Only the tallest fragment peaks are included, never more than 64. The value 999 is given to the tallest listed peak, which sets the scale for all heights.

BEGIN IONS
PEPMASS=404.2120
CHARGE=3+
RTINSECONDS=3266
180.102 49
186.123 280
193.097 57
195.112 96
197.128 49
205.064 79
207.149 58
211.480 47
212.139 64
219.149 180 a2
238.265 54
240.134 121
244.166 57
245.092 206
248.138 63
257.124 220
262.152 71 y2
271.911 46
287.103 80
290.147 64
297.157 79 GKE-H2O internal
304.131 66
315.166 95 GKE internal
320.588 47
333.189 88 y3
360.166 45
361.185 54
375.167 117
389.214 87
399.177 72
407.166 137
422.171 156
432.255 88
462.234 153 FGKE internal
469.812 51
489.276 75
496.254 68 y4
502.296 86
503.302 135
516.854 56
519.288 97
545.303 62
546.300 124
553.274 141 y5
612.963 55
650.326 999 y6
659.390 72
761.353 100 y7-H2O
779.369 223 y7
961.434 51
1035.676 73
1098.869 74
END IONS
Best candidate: VFGKEPGYASR [almost certain, 99%]
Molecular formula: C55H83N15O16; Calculated mass: 1209.6142 Da; Explained intensity: 38%; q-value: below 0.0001; Protein: ABC transporter, ATP-binding protein (CT2105, Q8KAQ1); Observed mass: 1209.614 Da

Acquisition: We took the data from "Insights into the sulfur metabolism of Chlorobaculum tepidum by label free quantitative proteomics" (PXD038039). The analysed material came from Chlorobaculum tepidum TLS. Recorded for this sample: material: whole cell lysate; time: 40 hours post incubation. The digesting enzyme was trypsin. Fragmentation | HCD.